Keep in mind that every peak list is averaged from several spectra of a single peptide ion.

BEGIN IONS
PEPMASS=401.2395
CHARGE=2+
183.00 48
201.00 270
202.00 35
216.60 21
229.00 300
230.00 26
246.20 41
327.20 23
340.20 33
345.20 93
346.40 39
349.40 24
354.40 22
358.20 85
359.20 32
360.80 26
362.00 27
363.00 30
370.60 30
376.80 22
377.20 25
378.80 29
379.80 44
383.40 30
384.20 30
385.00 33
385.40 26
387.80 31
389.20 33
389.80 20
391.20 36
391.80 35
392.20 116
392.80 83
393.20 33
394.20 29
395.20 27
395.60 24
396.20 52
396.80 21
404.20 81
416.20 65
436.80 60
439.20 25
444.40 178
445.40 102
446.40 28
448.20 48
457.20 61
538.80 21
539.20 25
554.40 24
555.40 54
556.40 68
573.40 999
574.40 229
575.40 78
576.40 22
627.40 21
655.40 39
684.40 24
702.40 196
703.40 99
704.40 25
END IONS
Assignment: VEEVVVK
Reliability: 99%
Mods: none | Calculated mass: 800.4644 Da | Intensity explained: 62% | Bonds covered: 6 of 6
Fragment annotation:
573.40,y(5)
229.00,b(2)
201.00,a(2)
574.40,y(5) M+1
702.40,y(6)
444.40,y(4)
392.20,p-18^2+
703.40,y(6) M+1
345.20,y(3)
358.20,b(3)
457.20,b(4)
555.40,y(5)-18
246.20,y(2)
655.40,b(6)
340.20,b(3)-18
439.20,b(4)-18
684.40,y(6)-18

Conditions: The sample was sourced from Danio rerio. Dissociation method: CID. Fragment tolerance: 0.5 m/z.